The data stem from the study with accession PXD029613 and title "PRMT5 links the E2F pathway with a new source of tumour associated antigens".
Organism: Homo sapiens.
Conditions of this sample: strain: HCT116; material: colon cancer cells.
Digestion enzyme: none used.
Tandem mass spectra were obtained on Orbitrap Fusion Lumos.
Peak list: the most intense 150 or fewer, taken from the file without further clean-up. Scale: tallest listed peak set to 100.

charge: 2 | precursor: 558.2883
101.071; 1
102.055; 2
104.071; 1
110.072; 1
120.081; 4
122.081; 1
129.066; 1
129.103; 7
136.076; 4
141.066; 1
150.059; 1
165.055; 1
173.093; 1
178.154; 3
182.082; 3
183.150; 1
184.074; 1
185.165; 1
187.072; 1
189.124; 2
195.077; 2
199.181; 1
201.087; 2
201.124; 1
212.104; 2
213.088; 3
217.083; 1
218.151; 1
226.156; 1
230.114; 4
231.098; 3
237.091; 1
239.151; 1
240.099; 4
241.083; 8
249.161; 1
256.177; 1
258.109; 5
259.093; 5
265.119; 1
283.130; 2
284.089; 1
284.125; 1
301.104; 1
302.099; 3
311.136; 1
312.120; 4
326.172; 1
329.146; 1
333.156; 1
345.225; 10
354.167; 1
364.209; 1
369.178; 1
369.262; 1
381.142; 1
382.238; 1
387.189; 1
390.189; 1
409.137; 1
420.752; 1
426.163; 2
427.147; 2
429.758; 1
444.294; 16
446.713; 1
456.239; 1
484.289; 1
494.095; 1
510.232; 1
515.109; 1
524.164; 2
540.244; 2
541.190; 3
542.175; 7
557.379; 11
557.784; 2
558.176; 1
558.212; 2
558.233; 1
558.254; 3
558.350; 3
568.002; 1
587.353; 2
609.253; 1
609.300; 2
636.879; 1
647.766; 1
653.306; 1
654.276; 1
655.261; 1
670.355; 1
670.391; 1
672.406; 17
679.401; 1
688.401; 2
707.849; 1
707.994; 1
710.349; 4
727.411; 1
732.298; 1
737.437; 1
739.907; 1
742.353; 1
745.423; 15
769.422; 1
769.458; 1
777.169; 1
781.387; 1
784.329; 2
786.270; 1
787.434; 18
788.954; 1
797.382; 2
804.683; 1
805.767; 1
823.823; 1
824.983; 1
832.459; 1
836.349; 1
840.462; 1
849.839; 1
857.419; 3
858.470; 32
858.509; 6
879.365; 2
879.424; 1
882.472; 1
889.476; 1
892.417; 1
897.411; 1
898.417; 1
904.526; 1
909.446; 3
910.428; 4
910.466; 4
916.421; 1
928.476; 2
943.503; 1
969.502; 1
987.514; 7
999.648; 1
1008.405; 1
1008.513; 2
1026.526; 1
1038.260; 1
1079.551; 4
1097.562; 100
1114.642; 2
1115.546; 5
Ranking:
1) QEADDIVRVA (99%)
Modifications: none
Monoisotopic mass: 1114.5619 Da
Intensity explained: 38%
Bond coverage: 8 of 9
Protein match: Laminin subunit gamma-1 (LAMC1, P11047)
Residues: 1192-1201
Interpreted peaks:
  189.124 y2
  345.225 y3
  444.294 y4
  672.406 y6
  787.434 y7
  858.470 y8
  987.514 y9
  258.109 b2
  329.146 b3
  1026.526 b9
  769.422 y7-18
  840.462 y8-18
  969.502 y9-18
  240.099 b2-18
  241.083 b2-17
  311.136 b3-18
  312.120 b3-17
  426.163 b4-18
  427.147 b4-17
  541.190 b5-18
  542.175 b5-17
  654.276 b6-18
  655.261 b6-17
  909.446 b8-18
  910.428 b8-17
  1008.513 b9-18
  101.071 a1
  230.114 a2
  173.093 int(EA-28)
  187.072 int(AD)
  201.087 int(EA)
  256.177 int(VR)
  302.099 int(ADD)
  369.262 int(IVR)
  484.289 int(DIVR)
  102.055 immonium E
Likely interfering peptide: EEFTVRDGY (2+, m/z 558.25): y1 182.082, b2 259.093, y4 510.232, y5 609.300, y6 710.349, y7 857.419